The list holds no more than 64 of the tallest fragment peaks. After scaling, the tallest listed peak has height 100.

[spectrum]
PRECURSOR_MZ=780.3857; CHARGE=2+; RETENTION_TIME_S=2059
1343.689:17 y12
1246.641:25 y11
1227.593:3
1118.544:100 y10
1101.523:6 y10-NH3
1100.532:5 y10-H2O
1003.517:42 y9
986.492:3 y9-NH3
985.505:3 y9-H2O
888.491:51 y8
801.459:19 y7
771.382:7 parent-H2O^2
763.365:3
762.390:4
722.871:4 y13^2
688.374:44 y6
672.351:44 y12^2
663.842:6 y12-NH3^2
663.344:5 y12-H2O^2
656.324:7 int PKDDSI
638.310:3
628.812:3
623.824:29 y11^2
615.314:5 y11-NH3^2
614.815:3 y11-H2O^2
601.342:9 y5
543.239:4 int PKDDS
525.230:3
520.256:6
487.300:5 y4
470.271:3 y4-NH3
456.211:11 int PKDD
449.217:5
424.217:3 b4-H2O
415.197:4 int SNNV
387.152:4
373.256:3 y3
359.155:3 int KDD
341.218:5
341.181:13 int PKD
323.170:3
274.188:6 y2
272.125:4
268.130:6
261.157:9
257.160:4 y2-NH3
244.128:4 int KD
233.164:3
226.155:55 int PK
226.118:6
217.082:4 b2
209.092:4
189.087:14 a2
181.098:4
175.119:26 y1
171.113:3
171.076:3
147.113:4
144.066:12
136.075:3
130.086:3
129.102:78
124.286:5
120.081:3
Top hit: DTPKDDSISNNVVR (confidence 0.99)
Modified residues: none; Chemical formula: C63H106N20O26; Theoretical neutral mass: 1558.7587 Da; Precursor mass error: -1.2 ppm; Explained intensity: 76%; Bonds covered: 13 of 13; Organism: Treponema denticola; Order not shown by the fragments: none

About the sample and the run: Organism of origin: Treponema denticola ATCC 35405. Recorded for this sample: strain: ATCC 35405. Protease used: trypsin. Instrument = Q Exactive; fragmentation = HCD.